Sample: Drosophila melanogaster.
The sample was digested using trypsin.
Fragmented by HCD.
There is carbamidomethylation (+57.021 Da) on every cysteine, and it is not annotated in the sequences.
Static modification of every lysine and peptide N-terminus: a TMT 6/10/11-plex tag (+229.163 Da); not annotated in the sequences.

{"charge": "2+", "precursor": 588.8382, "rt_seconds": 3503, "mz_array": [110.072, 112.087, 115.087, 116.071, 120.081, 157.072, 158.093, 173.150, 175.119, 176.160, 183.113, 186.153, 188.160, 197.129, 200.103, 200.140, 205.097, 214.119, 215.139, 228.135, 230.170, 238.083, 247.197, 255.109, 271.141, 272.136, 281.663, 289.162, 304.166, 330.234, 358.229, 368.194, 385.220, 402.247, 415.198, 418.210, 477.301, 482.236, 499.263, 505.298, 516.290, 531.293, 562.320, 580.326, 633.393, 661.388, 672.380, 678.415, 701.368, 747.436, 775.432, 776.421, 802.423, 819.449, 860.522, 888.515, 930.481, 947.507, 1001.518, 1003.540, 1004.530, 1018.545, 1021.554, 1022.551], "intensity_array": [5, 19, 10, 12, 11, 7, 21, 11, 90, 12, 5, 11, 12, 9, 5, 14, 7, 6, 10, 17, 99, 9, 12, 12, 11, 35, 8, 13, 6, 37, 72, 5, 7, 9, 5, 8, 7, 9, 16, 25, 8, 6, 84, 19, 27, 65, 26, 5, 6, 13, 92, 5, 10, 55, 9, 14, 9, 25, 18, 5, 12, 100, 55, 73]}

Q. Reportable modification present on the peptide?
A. None.

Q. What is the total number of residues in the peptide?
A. Residues: 8.

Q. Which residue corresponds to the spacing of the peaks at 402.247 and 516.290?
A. For a gap of 114.043, the match is asparagine (N), with residue mass 114.043.

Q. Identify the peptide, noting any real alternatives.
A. QFGVNLNR
Posterior probability: 0.99

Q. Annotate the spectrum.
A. imm. R-NH3 at 112.09; imm. F at 120.08; y1-NH3 at 158.09; y1 at 175.12; int. NL-CO at 200.14; int. FG at 205.10; int. VN at 214.12; int. NL at 228.14; intact tag at 230.17; int. GVN at 271.14; y2-NH3 at 272.14; y2 at 289.16; int. FGV at 304.17; a1 at 330.23; b1 at 358.23; y3-NH3 at 385.22; y3 at 402.25; int. FGVN at 418.21; a2 at 477.30; y4-NH3 at 499.26; b2 at 505.30; y4 at 516.29; b3 at 562.32; prec-NH3++ at 580.33; a4 at 633.39; b4 at 661.39; y6 at 672.38; a5 at 747.44; b5 at 775.43; y7-NH3 at 802.42; y7 at 819.45; a6 at 860.52; b6 at 888.52